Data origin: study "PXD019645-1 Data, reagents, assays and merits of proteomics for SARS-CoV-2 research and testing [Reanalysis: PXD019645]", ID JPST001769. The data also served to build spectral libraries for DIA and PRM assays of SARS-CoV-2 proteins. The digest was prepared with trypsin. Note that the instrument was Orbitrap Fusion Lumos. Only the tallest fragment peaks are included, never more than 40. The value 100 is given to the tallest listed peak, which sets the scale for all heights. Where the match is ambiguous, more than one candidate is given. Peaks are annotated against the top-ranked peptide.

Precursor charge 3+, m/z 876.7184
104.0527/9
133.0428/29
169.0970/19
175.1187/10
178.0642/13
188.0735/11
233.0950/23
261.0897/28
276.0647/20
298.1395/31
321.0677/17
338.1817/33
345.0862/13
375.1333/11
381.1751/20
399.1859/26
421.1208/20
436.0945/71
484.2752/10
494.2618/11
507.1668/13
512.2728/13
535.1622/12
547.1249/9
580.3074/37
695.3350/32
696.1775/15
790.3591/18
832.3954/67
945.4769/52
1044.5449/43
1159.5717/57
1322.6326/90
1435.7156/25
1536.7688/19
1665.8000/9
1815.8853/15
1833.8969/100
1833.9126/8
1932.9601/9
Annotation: 104.0527 is imm M, 133.0428 is imm C(cam), 169.0970 is internal PA, 175.1187 is y1, 233.0950 is a2, 261.0897 is b2, 276.0647 is internal C[Carbamidomethyl]D, 298.1395 is internal PAE, 321.0677 is internal C[Carbamidomethyl]C[Carbamidomethyl], 338.1817 is y2, 375.1333 is internal C[Carbamidomethyl]DV, 399.1859 is internal PAET, 421.1208 is b3, 436.0945 is internal C[Carbamidomethyl]C[Carbamidomethyl]D, 512.2728 is internal PAETL, 535.1622 is internal C[Carbamidomethyl]C[Carbamidomethyl]DV, 580.3074 is y4, 695.3350 is y5, 696.1775 is b5, 832.3954 is y6, 945.4769 is y7, 1044.5449 is y8, 1159.5717 is y9, 1322.6326 is y10, 1435.7156 is y11, 1536.7688 is y12, 1665.8000 is y13, 1815.8853 is y15-H2O, 1833.8969 is y15, 1932.9601 is y16
First choice: MEC[Carbamidomethyl]C[Carbamidomethyl]DVPAETLYDVLHDIEYR
Estimated probability: 99%
Modifications: carbamidomethylation on C3 and carbamidomethylation on C4; Elemental formula: C112H170N28O39S3; Cleavages seen: 16 of 20; Observed mass: 2627.133 Da